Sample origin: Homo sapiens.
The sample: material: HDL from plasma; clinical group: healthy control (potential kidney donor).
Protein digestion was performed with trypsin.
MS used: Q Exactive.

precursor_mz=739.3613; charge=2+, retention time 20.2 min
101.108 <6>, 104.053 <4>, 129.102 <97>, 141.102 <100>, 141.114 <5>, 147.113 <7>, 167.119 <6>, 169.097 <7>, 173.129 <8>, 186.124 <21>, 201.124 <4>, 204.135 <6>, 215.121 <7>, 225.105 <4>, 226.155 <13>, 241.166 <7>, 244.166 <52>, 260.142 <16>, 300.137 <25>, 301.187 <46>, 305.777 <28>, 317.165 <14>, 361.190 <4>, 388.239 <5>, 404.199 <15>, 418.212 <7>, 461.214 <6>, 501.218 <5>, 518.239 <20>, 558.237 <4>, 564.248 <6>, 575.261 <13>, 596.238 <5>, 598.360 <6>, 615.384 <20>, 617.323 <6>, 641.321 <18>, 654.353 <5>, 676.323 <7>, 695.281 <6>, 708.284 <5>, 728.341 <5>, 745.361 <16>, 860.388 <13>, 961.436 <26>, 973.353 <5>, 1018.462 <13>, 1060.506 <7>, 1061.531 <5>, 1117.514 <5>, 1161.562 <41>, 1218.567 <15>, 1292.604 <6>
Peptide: (+57.02)-KMTVTDQVNC(+57.02)PK
Probability correct: 0.85
Other candidates: n/a
Mods: carbamidomethylation on the N-terminus and carbamidomethylation on C10; Chemical formula: C60H104N18O21S2; Share of listed intensity explained: 50%; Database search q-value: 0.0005; From protein: Apolipoprotein D (APOD, P05090); Location: 176-187; Species: Homo sapiens; Observed mass: 1476.708 Da; Residues whose order the peaks leave open: Q7-V8
Assignments: 101.108 -> Imm-K, 104.053 -> Imm-M, 129.102 -> y1-H2O, 147.113 -> y1, 186.124 -> b1, 226.155 -> y2-H2O, 244.166 -> y2, 300.137 -> b2-NH3, 317.165 -> b2, 404.199 -> y3, 418.212 -> b3, 501.218 -> y4-NH3, 518.239 -> y4, 728.341 -> y6-NH3, 745.361 -> y6, 860.388 -> y7, 961.436 -> y8, 1060.506 -> y9, 1161.562 -> y10, 1292.604 -> y11